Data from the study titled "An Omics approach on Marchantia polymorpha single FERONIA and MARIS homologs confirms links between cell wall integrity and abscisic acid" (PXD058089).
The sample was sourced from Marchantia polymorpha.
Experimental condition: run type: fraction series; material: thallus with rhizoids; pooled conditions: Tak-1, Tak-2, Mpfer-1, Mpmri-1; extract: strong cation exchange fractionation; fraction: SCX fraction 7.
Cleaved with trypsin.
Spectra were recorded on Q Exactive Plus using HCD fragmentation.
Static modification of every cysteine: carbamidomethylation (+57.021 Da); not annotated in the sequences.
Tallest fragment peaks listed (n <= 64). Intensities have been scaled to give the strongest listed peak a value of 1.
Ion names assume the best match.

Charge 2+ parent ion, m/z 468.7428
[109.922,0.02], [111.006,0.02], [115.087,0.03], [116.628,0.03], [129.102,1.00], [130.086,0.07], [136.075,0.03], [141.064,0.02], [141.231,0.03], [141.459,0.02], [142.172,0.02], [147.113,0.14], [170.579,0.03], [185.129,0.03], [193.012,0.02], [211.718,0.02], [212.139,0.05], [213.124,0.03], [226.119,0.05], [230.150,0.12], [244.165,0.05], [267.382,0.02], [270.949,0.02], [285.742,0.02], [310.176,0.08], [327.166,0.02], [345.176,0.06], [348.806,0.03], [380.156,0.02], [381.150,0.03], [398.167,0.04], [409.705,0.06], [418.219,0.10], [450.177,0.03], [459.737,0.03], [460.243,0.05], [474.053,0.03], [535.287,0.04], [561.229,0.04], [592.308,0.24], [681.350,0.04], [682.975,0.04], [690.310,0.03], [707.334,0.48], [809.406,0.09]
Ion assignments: y1 +K 147.11, y2 +Y 310.18, y4 +PQ 535.29, y5 +G 592.31, y6 +D 707.33, y7++ +K 418.22, b2 +TK 230.15, b3 +D 345.18, y1-H2O 129.10, y1-NH3 130.09, y6-NH3 690.31, y7-NH3++ 409.71, b2-H2O 212.14, b2-NH3 213.12, b3-H2O 327.17, precursor-H2O++ 459.74, int. PQ 226.12, int. DGPQ 398.17, imm. Y 136.08
Proposed peptide: TKDGPQYK (0.99)
Modified residues: none
Molecular formula: C41H65N11O14
Matched intensity: 77%
Bonds covered: 6 of 7
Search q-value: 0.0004
Organism: Marchantia polymorpha